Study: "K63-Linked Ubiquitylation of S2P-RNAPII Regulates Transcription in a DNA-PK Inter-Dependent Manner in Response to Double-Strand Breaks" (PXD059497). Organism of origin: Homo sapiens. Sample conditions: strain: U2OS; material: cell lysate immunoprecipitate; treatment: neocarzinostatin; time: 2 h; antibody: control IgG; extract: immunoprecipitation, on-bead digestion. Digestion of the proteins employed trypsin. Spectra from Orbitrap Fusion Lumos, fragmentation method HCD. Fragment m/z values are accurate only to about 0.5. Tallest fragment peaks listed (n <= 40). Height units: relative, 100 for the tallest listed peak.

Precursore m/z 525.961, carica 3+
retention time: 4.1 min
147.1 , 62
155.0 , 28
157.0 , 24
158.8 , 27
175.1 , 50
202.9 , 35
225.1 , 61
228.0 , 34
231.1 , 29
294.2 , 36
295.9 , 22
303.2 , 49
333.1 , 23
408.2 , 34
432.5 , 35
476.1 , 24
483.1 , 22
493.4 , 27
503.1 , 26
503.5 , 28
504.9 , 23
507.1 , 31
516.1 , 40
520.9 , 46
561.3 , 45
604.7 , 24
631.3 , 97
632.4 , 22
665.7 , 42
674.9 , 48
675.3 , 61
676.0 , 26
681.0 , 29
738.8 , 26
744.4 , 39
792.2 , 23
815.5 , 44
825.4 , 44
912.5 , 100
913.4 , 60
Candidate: VKTESSEALKAEKR - firm
PTMs: none; Elemental formula: C66H118N20O24; Share of listed intensity explained: 34%; Bonds covered: 9 of 13; Source protein: Microtubule-associated protein 1A (MAP1A, P78559); Residues: 380-393; Taxon: Homo sapiens
Assigned peaks: y1-H2O at 157.0, y1 at 175.1, b2 at 228.0, y2 at 303.2, y7 2+ at 408.2, y4 at 503.1, y9 2+ at 516.1, y5 at 631.3, y12 2+ at 675.3, y13 2+ at 738.8, y6 at 744.4, y7 at 815.5